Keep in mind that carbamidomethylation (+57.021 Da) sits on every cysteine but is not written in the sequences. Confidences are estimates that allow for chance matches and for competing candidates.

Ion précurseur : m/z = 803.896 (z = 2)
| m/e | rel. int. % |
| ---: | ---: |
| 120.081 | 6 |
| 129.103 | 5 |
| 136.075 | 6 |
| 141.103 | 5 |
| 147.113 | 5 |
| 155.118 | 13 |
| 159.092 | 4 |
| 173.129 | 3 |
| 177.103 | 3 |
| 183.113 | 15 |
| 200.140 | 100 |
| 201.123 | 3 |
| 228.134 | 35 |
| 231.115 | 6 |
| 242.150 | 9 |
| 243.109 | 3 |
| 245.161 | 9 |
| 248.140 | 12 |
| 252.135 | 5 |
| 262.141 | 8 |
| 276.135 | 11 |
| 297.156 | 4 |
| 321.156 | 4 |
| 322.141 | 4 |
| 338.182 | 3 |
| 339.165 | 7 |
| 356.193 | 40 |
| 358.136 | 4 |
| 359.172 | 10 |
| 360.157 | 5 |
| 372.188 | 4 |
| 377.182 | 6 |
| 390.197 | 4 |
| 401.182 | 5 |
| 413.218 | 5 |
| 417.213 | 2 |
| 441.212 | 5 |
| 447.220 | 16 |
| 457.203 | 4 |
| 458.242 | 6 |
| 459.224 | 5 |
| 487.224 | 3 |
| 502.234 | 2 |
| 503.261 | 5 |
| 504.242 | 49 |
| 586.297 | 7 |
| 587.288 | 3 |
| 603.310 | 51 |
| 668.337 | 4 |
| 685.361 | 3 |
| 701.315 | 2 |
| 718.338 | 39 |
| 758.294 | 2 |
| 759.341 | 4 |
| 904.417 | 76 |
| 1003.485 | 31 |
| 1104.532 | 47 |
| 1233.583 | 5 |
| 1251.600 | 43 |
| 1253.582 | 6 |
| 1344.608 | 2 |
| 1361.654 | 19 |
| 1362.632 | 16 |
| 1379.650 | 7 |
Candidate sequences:
1) NIQFTVWDVGGQDK - 99%
PTMs: none
Share of listed intensity explained: 86%
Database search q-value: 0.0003
Protein: ADP-ribosylation factor (BJF96_g4826, A0A444S3G1)
Protein's organism: Verticillium dahliae
Observed mass: 1605.777 Da
Residues whose order the peaks leave open: N1-I2
Assigned peaks: 147.11 is y1 | 262.14 is y2 | 390.20 is y3 | 447.22 is y4 | 504.24 is y5 | 603.31 is y6 | 718.34 is y7 | 904.42 is y8 | 1003.49 is y9 | 1104.53 is y10 | 1251.60 is y11 | 1379.65 is y12 | 228.13 is b2 | 356.19 is b3 | 503.26 is b4 | 129.10 is y1-H2O | 372.19 is y3-H2O | 701.32 is y7-NH3 | 1233.58 is y11-H2O | 1361.65 is y12-H2O | 1362.63 is y12-NH3 | 338.18 is b3-H2O | 339.17 is b3-NH3 | 586.30 is b5-H2O | 587.29 is b5-NH3 | 685.36 is b6-H2O | 200.14 is a2 | 173.13 is internal TV-CO | 183.11 is internal TV-H2O | 201.12 is internal TV | 242.15 is internal IQ | 243.11 is internal GGQ | 248.14 is internal QF-CO | 276.14 is internal QF | 358.14 is internal GGQD | 359.17 is internal QFT-H2O | 377.18 is internal QFT | 401.18 is internal VWD | 120.08 is imm F | 159.09 is imm W

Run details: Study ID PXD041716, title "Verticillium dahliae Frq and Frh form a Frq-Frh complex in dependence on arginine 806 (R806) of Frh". The sample derives from Verticillium dahliae JR2. Proteins were cut into peptides with trypsin. Instrument for these spectra: Q Exactive HF. These are deconvoluted peaks, so an ion of higher charge, the precursor included, can appear at its 1+ m/z.